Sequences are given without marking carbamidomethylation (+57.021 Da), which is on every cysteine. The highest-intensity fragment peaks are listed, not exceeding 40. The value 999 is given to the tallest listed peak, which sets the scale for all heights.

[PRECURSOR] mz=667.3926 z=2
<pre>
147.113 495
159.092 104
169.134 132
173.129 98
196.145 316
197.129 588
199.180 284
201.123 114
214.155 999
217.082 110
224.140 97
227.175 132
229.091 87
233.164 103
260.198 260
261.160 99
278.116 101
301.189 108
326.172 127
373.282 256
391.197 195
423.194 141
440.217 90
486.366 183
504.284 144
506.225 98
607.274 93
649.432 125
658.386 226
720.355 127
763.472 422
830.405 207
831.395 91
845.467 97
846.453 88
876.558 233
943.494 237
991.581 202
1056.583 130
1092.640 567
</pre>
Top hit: QITDINYLLLK
Conf.: 0.99
Modified residues: none
Elemental formula: C62H104N14O18
Monoisotopic mass: 1332.7653 Da
Error: +4.0 ppm
Explained intensity: 72%
Precursor neutral mass: 1332.771 Da
Order not fixed by the main ion series: Q1-I2
Fragment matches: 147.113 (y1) | 260.198 (y2) | 373.282 (y3) | 486.366 (y4) | 649.432 (y5) | 763.472 (y6) | 876.558 (y7) | 991.581 (y8) | 1092.640 (y9) | 224.140 (b2-H2O) | 326.172 (b3-NH3) | 440.217 (b4-H2O) | 830.405 (b7-H2O) | 831.395 (b7-NH3) | 943.494 (b8-H2O) | 1056.583 (b9-H2O) | 214.155 (a2) | 658.386 (prec-H2O²⁺) | 199.180 (internal LL-CO) | 217.082 (internal TD) | 227.175 (internal LL) | 278.116 (internal NY) | 391.197 (internal INY) | 504.284 (internal INYL) | 506.225 (internal DINY)

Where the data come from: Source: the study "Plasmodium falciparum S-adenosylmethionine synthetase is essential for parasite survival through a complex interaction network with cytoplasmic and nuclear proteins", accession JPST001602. Conditions of this sample: organism: Plasmodium falciparum; strain: NF54; extract: streptavidin pull-down of biotinylated proteins; method: nanoLC-MS/MS Orbitrap Exploris 480 DDA positive mode. Proteins were cut into peptides with trypsin. Which fragmentation method? HCD.